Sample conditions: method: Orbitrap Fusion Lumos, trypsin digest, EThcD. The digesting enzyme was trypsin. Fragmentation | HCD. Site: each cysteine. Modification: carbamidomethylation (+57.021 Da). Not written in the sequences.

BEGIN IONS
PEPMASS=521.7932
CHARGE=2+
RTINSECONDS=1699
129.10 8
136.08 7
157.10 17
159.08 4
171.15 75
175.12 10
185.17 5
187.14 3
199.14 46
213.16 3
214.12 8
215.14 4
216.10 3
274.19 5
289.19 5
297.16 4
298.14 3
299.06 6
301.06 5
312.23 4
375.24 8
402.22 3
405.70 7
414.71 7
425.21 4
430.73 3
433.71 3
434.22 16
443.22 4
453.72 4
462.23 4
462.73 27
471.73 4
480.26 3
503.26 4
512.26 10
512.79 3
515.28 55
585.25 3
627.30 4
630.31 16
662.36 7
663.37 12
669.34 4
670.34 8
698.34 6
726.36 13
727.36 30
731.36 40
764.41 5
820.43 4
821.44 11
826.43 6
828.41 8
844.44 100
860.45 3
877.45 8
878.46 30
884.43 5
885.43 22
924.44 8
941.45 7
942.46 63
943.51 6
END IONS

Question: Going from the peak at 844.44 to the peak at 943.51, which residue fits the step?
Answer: The difference is 99.07, which corresponds to valine (V), residue mass 99.07.

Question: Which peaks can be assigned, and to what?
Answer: 129.10 y1-H2O | 171.15 a2 | 185.17 int. VL-CO | 187.14 int. LT-CO | 199.14 b2 | 213.16 int. VL | 215.14 int. LT | 289.19 y3 | 298.14 int. PEA | 312.23 b3 | 512.79 precursor-H2O++ | 515.28 y5 | 630.31 y6 | 731.36 y7 | 826.43 y8-H2O | 844.44 y8 | 878.46 b9-H2O | 943.51 y9

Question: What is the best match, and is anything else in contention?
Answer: VVLTDPEAAK 99%
Likely interfering peptide: VGGTGM(+15.99)FTVR [z=2] - 157.10 b2 | 175.12 y1 | 214.12 b3 | 274.19 y2 | 375.24 y3 | 669.34 y5 | 726.36 y6 | 884.43 y8 | 941.45 y9